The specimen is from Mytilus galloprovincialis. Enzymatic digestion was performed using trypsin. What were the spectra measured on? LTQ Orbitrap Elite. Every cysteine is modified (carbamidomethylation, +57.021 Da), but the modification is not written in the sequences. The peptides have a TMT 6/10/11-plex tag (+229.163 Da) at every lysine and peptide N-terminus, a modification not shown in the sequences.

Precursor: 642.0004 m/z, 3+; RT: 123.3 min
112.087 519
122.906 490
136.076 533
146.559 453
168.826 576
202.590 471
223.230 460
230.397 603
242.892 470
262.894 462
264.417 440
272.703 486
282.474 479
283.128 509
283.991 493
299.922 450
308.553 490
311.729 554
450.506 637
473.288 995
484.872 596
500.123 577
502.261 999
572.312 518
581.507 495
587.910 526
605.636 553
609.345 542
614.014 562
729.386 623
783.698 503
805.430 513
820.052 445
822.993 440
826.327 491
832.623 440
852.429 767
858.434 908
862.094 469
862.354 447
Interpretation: AATYESTIENLPETR
Confidence in the match: 90%
Close rivals: none found
Modified residues: only the fixed ones
Calculated mass: 1922.9788 Da
Error: +0.3 ppm
Cleavages seen: 5 of 14
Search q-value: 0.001
Protein match: Mitochondrial-processing peptidase subunit beta (MGAL_10B028366, A0A8B6G0R5)
Residues: 35-49
Neutral mass: 1922.979 Da
Peak annotations: 502.261 -> y4 | 473.288 -> b3 | 858.434 -> y7 | 852.429 -> b6 | 729.386 -> y6 | 136.076 -> imm Y | 112.087 -> imm R-NH3